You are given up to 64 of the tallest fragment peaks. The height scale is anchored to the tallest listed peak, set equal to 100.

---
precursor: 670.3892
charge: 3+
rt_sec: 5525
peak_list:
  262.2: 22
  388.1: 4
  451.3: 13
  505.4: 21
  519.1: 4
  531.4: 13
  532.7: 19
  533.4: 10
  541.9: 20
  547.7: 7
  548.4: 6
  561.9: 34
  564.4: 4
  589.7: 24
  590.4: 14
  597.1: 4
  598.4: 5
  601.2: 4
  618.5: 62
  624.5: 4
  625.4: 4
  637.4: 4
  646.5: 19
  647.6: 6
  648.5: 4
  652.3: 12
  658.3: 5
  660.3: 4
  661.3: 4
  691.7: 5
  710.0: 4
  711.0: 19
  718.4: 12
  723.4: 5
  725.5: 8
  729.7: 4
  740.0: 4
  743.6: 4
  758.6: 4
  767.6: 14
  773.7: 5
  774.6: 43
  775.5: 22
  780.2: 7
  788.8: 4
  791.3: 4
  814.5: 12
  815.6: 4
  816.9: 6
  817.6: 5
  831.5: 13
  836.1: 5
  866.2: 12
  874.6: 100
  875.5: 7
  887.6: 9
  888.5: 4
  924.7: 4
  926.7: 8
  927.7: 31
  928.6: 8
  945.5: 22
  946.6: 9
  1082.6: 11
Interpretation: [+304.2071]-LLPWLHNIELVDSR - 99%
Modifications: a TMTpro tag on the N-terminus
Calculated monoisotopic mass: 2008.1430 Da
Error: +1.4 ppm
Explained intensity: 45%
Bonds covered: 9 of 13
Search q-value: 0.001
Protein: Protein furry homolog (FRY, Q5TBA9)
Residues: 1360-1373
Observed mass: 2008.146 Da
Termini: one end was not made by the enzyme
Order taken from the database: L1-L2, P3-W4, V11-D12, S13-R14
Assigned peaks: b12^2 (874.6), b5 (927.7), y8 (945.5), y2 (262.2), y9^2 (541.9), b9^2 (711.0), b8^2 (646.5), b6^2 or y9-H2O^2 (532.7), b10^2 (767.6), y7 (831.5), b2 (531.4), b4 (814.5), y6 (718.4), y9 (1082.6), y8 13C (946.6), b5 13C (928.6), y10^2 (598.4), b4 13C (815.6), y12^2 (740.0), b8-H2O^2 (637.4)

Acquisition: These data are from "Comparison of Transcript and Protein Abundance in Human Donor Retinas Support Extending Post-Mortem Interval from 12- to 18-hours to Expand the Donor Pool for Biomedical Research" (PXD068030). Organism: Homo sapiens. The sample: material: retina (macular punch inferior to fovea); mixed in multiplex: post-mortem interval 12 h and 18 h, 7 donors; fraction: high pH fraction 34% acetonitrile. Proteolysis was carried out with trypsin. Instrument: Orbitrap Eclipse; fragmentation: CID. Fragment masses are of low resolution, good to about 0.5 m/z.